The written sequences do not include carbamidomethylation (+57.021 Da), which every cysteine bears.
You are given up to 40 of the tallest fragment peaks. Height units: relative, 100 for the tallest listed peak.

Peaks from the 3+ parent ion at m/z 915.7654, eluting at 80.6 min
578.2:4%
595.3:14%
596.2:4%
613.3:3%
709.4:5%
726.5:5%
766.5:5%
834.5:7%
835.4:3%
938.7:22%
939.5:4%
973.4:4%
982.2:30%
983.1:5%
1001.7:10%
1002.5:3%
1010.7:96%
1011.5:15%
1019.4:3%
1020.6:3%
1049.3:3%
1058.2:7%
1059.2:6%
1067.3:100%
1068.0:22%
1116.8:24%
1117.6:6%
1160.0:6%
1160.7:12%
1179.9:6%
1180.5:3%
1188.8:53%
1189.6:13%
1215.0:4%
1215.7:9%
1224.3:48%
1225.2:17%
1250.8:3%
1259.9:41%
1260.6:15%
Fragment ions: 938.7 y18²⁺, 982.2 y19²⁺ +S, 1010.7 y20²⁺ +G, 1067.3 y21²⁺ +I, 1116.8 y22²⁺ +V, 1160.0 y23²⁺ +S, 1188.8 y24²⁺ +G, 1224.3 y25²⁺ +A, 1259.9 y26²⁺ +A, 613.3 b7, 726.5 b8 +I, 1019.4 y10-NH3, 595.3 b7-H2O, 1001.7 y20-H2O²⁺ or y20-NH3²⁺
Best hit: NLAAGSVIGSGTVSNEDHANGSSCLAEK
Confidence: 90%
PTMs: only the fixed ones | Molecular formula: C110H181N35O45S | Precursor error: +2.6 ppm | Intensity explained: 71% | Cleavages seen: 9 of 27 | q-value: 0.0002 | Protein: 2-keto-4-pentenoate hydratase (B9G79_16850, A0A1Z3NCE4) | Taxon: Bdellovibrio bacteriovorus | Residues the ladder does not order: N1-L2, G11-K28

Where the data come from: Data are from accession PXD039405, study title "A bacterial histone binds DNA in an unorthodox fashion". Sample details: organism: Bdellovibrio bacteriovorus; material: cells; extract: sucrose gradient top fraction (soluble cytosolic proteins); method: LTQ Orbitrap Velos, CID, 120 min stepped gradient. The digesting enzyme was trypsin. Note that fragmentation was by CID. Low-resolution MS/MS; allow 0.5 m/z on fragment masses.